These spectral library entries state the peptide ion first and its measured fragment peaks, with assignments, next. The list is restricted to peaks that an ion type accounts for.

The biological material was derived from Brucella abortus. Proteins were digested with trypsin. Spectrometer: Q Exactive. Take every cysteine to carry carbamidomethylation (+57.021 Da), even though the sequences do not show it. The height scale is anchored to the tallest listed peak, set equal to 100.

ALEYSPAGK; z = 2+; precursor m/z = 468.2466
(136.0761 8.0) imm(Y),(147.1134 5.9) y(1),(157.1340 100.0) a(2),(204.1345 22.1) y(2),(215.1395 8.2) LE-CO internal,(226.1194 6.7) PAG internal,(243.1350 5.5) LE internal,(256.1302 5.1) SPA internal,
(275.1722 9.7) y(3),(314.1711 4.8) b(3),(354.2116 8.0) y(4)-H2O,(372.2247 84.7) y(4),(441.2472 6.0) y(5)-H2O,(622.3207 31.8) y(6),(733.3550 17.5) y(7)-H2O,(751.3634 55.2) y(7)
Match confidence: confident

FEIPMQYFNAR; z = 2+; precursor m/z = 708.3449
(120.0814 16.9) imm(F),(136.0757 1.1) imm(Y),(175.1193 3.2) y(1),(201.1060 11.3) PM-CO internal,(229.1031 7.1) PM internal,(249.1241 36.3) a(2),(277.1190 59.7) b(2),(357.1605 6.2) PMQ internal,
(360.2002 1.1) y(3),(507.2681 6.4) y(4),(513.7457 13.1) y(8)^2,(520.2214 2.4) PMQY internal,(570.2875 2.3) y(9)^2,(670.3320 15.1) y(5),(781.3618 5.0) y(6)-NH3,(798.3918 23.3) y(6),
(929.4310 18.4) y(7),(1009.4587 4.1) y(8)-NH3,(1026.4856 100.0) y(8),(1139.5732 7.3) y(9)
Match confidence: confident